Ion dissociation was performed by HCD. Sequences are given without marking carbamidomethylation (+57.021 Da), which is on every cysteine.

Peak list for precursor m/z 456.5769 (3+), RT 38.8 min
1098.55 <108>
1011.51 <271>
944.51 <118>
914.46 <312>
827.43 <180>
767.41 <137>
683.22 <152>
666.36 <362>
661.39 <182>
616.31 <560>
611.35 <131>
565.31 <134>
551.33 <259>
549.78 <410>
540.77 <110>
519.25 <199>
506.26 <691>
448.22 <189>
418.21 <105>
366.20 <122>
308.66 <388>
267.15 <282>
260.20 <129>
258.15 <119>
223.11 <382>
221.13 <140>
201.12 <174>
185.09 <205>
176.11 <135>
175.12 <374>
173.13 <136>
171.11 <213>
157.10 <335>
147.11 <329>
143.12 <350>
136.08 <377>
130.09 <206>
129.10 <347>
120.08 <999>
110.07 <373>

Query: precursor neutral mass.
It comes to 1366.709 Da, via (m/z − 1.00728) × 3.

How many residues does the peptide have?
A total of 13 residues.

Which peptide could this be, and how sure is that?
* VGISPSSEHDVLK (prob. 0.99)

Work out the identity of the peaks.
immonium H (110.07); a2 (129.10); y1-NH3 (130.09); y1 (147.11); b2 (157.10); int(GIS) (258.15); y2 (260.20); y9^2 (506.26); y10-H2O^2 (540.77); y10^2 (549.78); y5 (611.35); y7 (827.43); y8 (914.46); y9 (1011.51); y10 (1098.55)

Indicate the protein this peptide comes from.
Alpha-aminoadipic semialdehyde synthase, mitochondrial (AASS, Q9UDR5), residues 768 to 780.

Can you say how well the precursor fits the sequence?
The theoretical value, m/z 456.5770, yields a relative error of -0.3 ppm.

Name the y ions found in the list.
y1, y2, y5, y7, y8, y9 and y10.

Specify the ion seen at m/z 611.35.
The peak at m/z 611.35 is assigned to y5, which represents the last 5 residues (HDVLK), charge 1+.